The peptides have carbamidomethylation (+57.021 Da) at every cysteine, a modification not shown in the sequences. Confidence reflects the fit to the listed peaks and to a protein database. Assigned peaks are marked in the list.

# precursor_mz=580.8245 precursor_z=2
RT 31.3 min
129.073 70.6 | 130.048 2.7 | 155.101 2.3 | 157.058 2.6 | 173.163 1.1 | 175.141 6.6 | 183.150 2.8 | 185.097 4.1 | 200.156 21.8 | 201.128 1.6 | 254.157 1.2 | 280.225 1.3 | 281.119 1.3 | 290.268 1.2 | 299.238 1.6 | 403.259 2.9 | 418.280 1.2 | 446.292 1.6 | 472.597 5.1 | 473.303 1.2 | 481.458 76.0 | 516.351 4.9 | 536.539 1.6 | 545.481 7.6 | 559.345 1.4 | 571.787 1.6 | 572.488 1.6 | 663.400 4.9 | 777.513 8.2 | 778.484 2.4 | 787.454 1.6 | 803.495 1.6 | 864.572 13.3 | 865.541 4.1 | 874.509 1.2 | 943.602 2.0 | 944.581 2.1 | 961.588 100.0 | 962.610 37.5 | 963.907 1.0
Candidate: AKPSNFLLDR (60%) / anything else (40%)

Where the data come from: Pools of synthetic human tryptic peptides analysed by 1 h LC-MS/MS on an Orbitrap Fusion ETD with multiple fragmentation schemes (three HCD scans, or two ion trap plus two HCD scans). Sample details: run type: standard. Fragmentation | HCD. The sample consists of synthetic peptides.